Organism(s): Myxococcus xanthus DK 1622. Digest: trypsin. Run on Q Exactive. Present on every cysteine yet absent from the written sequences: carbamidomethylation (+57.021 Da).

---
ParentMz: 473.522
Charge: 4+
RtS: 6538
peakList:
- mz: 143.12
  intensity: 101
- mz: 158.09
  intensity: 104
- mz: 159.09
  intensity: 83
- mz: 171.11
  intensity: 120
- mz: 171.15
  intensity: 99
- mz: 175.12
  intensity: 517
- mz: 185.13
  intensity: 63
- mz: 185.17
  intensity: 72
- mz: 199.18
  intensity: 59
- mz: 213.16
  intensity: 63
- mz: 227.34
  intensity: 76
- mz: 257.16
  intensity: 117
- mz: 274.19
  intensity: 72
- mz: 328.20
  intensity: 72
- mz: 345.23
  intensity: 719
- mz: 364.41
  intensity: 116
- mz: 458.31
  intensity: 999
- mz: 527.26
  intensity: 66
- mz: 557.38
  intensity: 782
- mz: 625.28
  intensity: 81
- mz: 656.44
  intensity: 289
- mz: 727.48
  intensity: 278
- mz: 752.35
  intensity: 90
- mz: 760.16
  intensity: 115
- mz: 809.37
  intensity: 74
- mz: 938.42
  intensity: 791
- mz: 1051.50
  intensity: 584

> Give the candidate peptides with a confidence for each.
- TALHEEAGELLAVVLAVR	almost certain

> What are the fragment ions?
175.12 -> y1, 274.19 -> y2, 345.23 -> y3, 458.31 -> y4, 557.38 -> y5, 656.44 -> y6, 727.48 -> y7, 752.35 -> b7, 809.37 -> b8, 938.42 -> b9, 1051.50 -> b10, 158.09 -> y1-NH3, 257.16 -> y2-NH3, 328.20 -> y3-NH3, 143.12 -> int(AV-CO), 171.11 -> int(AV), 185.13 -> int(AL), 185.17 -> int(VL-CO), 213.16 -> int(VL)

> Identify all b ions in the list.
b7, b8, b9 and b10.

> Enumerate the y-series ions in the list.
y1, y2, y3, y4, y5, y6 and y7.

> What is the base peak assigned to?
Identity of m/z 458.31: y4 - the last 4 residues (LAVR), charge 1+.

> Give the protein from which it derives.
Lipoprotein (MXAN_1162, Q1DD51), residues 371 to 388.